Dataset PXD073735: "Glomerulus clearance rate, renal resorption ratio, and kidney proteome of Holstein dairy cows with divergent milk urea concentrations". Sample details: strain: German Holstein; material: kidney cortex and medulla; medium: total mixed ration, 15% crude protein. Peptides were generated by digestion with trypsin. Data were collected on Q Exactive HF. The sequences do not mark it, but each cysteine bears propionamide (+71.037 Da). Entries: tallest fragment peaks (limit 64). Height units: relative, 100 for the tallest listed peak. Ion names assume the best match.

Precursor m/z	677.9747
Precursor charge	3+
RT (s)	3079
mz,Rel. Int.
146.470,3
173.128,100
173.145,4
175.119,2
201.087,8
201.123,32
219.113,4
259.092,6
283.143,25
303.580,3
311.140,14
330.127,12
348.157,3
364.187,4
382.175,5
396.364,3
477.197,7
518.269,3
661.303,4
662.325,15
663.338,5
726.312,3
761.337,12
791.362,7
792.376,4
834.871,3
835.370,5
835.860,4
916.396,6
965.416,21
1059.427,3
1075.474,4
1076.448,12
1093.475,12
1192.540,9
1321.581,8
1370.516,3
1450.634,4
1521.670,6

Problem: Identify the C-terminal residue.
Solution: It is lysine (K).

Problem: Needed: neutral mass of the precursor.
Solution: The m/z less the proton mass (1.00728), all multiplied by 3, is 2030.902 Da.

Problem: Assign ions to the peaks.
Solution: 518.27 is y4; 662.33 is y6 +GS; 791.36 is y7 +E; 965.42 is y8 +C; 1093.48 is y9 +Q; 1192.54 is y10 +V; 1321.58 is y11 +E; 661.30 is y11++; 1450.63 is y12 +E; 1521.67 is y13 +A; 761.34 is y13++; 834.87 is y14++ +F; 916.40 is y15++ +Y; 201.12 is b2 +TV; 364.19 is b3 +Y; 1075.47 is y9-H2O; 1076.45 is y9-NH3; 173.13 is a2; 201.09 is int AE; 219.11 is int FA; 259.09 is int EE; 283.14 is int YF-CO; 311.14 is int YF; 330.13 is int AEE; 348.16 is int FAE; 382.18 is int YFA; 477.20 is int FAEE; 835.37 is y14++ M+1

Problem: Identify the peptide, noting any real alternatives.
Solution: TVYFAEEVQCEGSSFHK (prob. 99%)